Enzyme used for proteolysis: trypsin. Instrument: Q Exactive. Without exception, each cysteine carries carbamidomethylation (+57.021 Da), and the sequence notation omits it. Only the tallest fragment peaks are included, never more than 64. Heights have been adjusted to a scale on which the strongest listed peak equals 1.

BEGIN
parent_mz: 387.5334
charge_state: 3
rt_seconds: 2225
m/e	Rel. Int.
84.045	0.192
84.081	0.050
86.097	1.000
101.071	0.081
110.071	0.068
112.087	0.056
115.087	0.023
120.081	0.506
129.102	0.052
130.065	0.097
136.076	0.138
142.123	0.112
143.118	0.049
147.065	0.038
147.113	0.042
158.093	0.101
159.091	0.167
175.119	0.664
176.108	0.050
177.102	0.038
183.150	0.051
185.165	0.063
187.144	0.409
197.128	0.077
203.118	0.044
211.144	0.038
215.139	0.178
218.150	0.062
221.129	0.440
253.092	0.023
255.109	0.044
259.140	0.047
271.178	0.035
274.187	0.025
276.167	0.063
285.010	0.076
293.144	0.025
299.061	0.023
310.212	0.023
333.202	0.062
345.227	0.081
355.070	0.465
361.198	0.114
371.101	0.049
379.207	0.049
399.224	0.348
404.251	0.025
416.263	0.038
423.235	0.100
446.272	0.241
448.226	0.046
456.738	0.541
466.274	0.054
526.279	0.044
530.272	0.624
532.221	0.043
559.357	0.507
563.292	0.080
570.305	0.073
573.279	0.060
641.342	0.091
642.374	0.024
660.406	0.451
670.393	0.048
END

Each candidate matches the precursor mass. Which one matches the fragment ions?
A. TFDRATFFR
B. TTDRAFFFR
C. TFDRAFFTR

Select C (TFDRAFFTR).

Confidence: secure
Fragment ions:
y1: 175.119
y2: 276.167
y3: 423.235
y4: 570.305
y5: 641.342
y6++: 399.224
y7++: 456.738
y8++: 530.272
y1-NH3: 158.093
y2-NH3: 259.140
y3-H2O++: 203.118
y7-NH3++: 448.226
b5-H2O: 573.279
a2: 221.129
imm(R-NH3): 112.087
imm(F): 120.081
Apparently also in the isolation window: ITLTGLR (2+, m/z 387.25): b2 215.139, y3 345.227, y4 446.272, y5 559.357, y6 660.406